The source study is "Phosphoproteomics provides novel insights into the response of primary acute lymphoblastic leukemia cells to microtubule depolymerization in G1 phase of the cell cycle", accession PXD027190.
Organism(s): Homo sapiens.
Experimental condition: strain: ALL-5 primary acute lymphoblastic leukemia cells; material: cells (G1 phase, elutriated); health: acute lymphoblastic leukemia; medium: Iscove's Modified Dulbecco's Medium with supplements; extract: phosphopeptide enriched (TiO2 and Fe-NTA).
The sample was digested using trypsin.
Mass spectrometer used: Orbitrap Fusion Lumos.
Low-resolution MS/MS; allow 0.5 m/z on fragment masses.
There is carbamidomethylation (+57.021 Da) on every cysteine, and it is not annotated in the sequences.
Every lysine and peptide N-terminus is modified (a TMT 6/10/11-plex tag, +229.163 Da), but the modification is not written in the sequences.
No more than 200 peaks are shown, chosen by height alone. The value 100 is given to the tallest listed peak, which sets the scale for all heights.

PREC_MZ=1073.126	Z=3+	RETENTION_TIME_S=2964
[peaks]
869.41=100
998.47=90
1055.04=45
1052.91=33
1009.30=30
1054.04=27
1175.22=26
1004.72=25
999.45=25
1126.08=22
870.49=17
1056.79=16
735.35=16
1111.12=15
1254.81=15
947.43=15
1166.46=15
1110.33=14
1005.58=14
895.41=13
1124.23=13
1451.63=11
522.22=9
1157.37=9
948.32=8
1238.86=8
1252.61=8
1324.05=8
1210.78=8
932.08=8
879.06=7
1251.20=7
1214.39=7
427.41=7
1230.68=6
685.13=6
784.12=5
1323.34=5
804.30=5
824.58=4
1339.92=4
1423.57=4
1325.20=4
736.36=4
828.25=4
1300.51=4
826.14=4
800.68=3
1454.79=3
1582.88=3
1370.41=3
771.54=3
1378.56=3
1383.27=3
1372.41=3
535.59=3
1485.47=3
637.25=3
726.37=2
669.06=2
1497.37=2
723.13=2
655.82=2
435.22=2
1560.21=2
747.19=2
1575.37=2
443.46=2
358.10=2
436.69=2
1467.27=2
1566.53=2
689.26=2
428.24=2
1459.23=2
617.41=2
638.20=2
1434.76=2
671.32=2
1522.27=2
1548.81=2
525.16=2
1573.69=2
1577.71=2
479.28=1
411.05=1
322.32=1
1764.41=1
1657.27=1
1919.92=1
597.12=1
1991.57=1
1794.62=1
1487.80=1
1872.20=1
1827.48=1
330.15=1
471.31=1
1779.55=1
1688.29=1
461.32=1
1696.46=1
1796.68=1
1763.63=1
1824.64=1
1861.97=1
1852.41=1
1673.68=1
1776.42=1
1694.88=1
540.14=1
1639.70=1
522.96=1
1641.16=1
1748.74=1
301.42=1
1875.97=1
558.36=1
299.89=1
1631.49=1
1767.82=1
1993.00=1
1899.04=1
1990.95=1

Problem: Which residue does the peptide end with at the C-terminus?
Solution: R, that is, arginine.

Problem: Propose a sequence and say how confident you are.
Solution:
1) AGS[Phospho]PLCNSNLQDS[Phospho]EEDIEPSYSLFR, near certain, 98%

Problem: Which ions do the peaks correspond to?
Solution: 358.10 [b2+] | 435.22 [y3+] | 522.22 [y4+] | 735.35 [b5+] | 736.36 [b5+ M+1] | 869.41 [y7+] | 870.49 [y7+ M+1] | 895.41 [b6+] | 932.08 [b14++] | 947.43 [b15-H3PO4++] | 998.47 [y8+] | 999.45 [y8+ M+1] | 1004.72 [y16++ or b16-H3PO4++] | 1009.30 [b7+] | 1052.91 [y17-H2O++ or y17-NH3++] | 1110.33 [b17++] | 1126.08 [b18-H3PO4++] | 1175.22 [b18++] | 1214.39 [b19-H2O++] | 1451.63 [b11+] | 1566.53 [b12+]

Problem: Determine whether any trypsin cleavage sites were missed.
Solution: No missed cleavages.